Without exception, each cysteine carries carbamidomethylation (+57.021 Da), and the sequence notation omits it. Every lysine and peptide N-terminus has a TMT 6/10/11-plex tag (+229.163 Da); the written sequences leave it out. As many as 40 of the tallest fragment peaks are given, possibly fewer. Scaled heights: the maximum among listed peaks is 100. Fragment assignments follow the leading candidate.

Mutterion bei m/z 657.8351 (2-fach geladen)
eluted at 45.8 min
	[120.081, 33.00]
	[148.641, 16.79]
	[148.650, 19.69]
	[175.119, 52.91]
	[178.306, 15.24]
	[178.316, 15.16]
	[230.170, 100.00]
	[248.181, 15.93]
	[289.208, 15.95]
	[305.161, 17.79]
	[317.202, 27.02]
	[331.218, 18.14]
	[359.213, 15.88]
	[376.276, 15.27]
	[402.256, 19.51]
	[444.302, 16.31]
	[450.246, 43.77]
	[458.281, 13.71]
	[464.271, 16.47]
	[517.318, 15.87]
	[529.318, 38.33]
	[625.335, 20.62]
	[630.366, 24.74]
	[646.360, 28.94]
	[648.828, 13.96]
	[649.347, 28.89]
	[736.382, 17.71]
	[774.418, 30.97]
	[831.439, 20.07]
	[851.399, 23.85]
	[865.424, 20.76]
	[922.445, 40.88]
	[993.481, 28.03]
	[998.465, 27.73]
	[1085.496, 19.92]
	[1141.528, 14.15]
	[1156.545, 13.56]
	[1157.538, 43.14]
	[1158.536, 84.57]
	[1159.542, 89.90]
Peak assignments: 175.12 -> y1, 450.25 -> y4, 851.40 -> y8, 998.47 -> y9, 317.20 -> b1, 464.27 -> b2, 649.35 -> b4, 736.38 -> b5, 865.42 -> b6, 922.45 -> b7, 993.48 -> b8, 305.16 -> y2-NH3, 289.21 -> a1, 648.83 -> precursor-H2O++, 120.08 -> F immonium, 230.17 -> intact tag
Suggested sequence: SFANSEGAFR (99%)
Chemical formula: C55[13C]4H88N15[15N]O18; Monoisotopic mass: 1313.6567 Da; Source protein: Peroxidase 45 (PER45, Q96522); Taxon: Arabidopsis thaliana; Residues the ladder does not order: A3-N4

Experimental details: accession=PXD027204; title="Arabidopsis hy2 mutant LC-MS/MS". The material is from Arabidopsis thaliana. The sample: strain: Col-4; material: seedlings; genotype: wild type; medium: half-strength Murashige and Skoog, 1% sucrose, agar; fraction: 5. Peptides were generated by digestion with trypsin. Spectra from Orbitrap Fusion Lumos, fragmentation method HCD.